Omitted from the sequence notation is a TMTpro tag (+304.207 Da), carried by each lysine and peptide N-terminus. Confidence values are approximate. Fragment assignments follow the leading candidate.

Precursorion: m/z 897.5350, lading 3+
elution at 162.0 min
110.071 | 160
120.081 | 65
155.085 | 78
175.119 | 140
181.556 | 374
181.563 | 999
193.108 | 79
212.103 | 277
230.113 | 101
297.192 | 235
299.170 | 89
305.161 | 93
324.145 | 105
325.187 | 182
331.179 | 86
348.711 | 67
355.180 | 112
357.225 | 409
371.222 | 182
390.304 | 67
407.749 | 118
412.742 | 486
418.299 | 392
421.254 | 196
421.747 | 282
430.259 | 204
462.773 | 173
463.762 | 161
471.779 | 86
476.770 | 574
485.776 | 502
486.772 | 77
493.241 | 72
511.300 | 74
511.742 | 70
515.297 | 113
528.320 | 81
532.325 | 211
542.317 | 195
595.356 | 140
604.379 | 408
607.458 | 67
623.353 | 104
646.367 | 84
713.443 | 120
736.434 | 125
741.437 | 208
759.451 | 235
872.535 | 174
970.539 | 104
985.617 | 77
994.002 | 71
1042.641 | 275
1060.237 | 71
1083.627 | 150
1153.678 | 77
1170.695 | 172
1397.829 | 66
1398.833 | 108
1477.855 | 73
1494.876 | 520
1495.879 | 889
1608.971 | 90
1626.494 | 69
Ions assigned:
| m/z | ion |
|---|---|
| 175.119 | y(1) |
| 532.325 | y(4) |
| 646.367 | y(5) |
| 759.451 | y(6) |
| 872.535 | y(7) |
| 985.617 | y(8) |
| 1042.641 | y(9) |
| 1170.695 | y(10) |
| 1397.829 | y(13) |
| 1494.876 | y(14) |
| 418.299 | b(1) |
| 604.379 | b(2) |
| 741.437 | b(3) |
| 371.222 | b(3)++ |
| 421.747 | b(4)++ |
| 970.539 | b(5) |
| 485.776 | b(5)++ |
| 1083.627 | b(6) |
| 542.317 | b(6)++ |
| 305.161 | y(2)-NH3 |
| 515.297 | y(4)-NH3 |
| 1153.678 | y(10)-NH3 |
| 1477.855 | y(14)-NH3 |
| 412.742 | b(4)-H2O++ |
| 476.770 | b(5)-H2O++ |
| 390.304 | a(1) |
| 713.443 | a(3) |
| 155.085 | PG internal |
| 212.103 | NP internal |
| 230.113 | TQ internal |
| 299.170 | GLQ internal |
| 324.145 | WH internal |
| 325.187 | LNP internal |
| 110.071 | Imm-H |
| 120.081 | Imm-F |
| 1398.833 | y(13) iso1 |
| 1495.879 | y(14) iso1 |
Possible identities:
1. IWHTQLLPGGLQGLILNPIFR: 99%
PTMs: only the fixed ones | Molecular formula: C122[13C]7H205N31[15N]2O29 | Calculated mass: 2689.5757 Da | Matched intensity: 65% | Organism: Homo sapiens

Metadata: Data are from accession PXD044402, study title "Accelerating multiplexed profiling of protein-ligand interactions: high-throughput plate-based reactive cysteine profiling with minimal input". The biological material was derived from Homo sapiens. The study develops a plate-based, low-input, 18-plex TMT reactive cysteine profiling platform and uses it to screen electrophile libraries and covalent drugs for cysteine engagement in native human cell proteomes. Compound-treated lysates are labelled with a desthiobiotin iodoacetamide probe, multiplexed with TMT, enriched on streptavidin and analysed by LC-MS/MS. Sample conditions: strain: HEK293T; material: cell lysate; extract: DBIA-labelled cysteine peptides, streptavidin enrichment. Protein digestion was performed with trypsin. For these measurements the instrument was Orbitrap Eclipse and fragmentation was done by HCD.